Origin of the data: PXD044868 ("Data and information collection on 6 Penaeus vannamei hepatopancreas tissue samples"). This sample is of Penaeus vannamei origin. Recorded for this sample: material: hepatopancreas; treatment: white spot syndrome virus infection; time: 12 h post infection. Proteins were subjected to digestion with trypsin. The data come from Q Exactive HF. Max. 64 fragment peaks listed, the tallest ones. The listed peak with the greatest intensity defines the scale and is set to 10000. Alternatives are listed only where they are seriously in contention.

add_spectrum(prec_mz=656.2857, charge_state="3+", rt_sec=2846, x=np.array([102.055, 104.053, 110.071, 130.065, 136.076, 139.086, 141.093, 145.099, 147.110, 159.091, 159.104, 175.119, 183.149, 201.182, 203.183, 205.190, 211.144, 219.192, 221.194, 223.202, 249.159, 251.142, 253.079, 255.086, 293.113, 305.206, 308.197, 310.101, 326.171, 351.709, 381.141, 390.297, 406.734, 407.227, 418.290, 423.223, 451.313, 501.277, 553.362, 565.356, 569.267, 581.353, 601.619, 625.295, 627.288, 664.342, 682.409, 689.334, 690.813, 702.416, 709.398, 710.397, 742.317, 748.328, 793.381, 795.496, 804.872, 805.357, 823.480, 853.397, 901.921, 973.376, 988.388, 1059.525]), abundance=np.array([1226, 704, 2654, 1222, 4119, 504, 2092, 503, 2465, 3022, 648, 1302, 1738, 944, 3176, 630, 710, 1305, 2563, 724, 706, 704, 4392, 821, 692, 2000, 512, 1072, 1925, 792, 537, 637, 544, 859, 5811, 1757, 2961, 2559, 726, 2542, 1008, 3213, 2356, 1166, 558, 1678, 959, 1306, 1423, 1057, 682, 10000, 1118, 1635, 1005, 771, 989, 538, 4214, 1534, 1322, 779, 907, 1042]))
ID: HGFDGLDMDWEYPTQR - high
Mods: none; Calculated mass: 1965.8316 Da; Precursor error: +1.9 ppm; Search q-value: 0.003; Order not shown by the fragments: H1-L6, M8-D9, P13-Q15
Assignments: 136.08 -> imm(Y) | 159.09 -> imm(W) | 110.07 -> imm(H) | 501.28 -> y4+ | 664.34 -> y5+ | 175.12 -> y1+ | 102.06 -> imm(E) | 742.32 -> b7+ | 793.38 -> y6+ | 988.39 -> b9+ | 104.05 -> imm(M) | 251.14 -> y4++ | 627.29 -> b6+